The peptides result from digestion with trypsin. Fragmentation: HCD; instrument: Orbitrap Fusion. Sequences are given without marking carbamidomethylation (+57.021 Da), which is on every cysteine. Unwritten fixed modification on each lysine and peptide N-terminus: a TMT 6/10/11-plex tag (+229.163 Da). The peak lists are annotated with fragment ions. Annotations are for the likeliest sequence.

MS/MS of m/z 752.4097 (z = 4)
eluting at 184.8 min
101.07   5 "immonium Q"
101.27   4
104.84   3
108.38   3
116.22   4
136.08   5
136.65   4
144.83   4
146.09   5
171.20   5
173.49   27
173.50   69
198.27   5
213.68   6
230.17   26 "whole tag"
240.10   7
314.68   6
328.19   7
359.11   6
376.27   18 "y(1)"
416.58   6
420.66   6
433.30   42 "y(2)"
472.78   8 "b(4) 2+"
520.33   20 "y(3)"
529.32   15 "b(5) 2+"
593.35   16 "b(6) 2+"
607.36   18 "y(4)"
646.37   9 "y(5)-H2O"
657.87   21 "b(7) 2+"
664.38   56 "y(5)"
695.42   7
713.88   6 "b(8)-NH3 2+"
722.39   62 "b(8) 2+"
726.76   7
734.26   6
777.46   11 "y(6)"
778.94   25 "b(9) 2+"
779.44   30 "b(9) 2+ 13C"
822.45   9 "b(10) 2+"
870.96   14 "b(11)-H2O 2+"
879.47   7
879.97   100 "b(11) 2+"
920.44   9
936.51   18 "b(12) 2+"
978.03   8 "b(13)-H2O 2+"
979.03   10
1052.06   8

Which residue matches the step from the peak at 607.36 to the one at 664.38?
A gap of 57.02 fits glycine (G), residue mass 57.02.

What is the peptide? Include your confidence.
ENKNLQEEISDLTEQLGSSGK
How sure: confident, 99%

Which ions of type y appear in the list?
y1, y2, y3, y4, y5 and y6.